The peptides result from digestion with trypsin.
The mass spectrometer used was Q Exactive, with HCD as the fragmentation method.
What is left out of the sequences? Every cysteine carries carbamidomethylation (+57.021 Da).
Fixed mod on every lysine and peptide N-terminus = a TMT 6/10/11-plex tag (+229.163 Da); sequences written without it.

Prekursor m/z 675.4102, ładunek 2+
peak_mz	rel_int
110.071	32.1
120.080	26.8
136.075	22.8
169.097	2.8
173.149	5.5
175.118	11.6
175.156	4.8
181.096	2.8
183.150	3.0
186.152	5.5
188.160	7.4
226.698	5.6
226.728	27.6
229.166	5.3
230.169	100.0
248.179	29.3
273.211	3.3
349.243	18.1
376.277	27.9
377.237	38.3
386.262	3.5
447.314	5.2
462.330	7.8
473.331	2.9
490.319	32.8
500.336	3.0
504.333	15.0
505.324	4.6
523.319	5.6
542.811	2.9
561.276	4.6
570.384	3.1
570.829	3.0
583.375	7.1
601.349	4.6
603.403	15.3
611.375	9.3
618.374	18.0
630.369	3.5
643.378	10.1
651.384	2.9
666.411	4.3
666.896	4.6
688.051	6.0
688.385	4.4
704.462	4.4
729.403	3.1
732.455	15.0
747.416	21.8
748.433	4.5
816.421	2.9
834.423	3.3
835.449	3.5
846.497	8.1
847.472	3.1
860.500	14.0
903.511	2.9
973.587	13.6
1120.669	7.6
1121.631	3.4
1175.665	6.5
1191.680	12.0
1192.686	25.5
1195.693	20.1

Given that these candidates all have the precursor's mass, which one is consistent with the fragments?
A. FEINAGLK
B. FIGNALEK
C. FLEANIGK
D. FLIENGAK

D, namely FLIENGAK.

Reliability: 99%
Peak identities:
120.080 immonium F
230.169 whole tag
349.243 a1
376.277 y1
377.237 b1
447.314 y2
462.330 a2
490.319 b2
504.333 y3
601.349 y4-17
603.403 b3
618.374 y4
666.411 parent-18^2
666.896 parent-17^2
704.462 a4
729.403 y5-18
732.455 b4
747.416 y5
846.497 b5
860.500 y6
903.511 b6
973.587 y7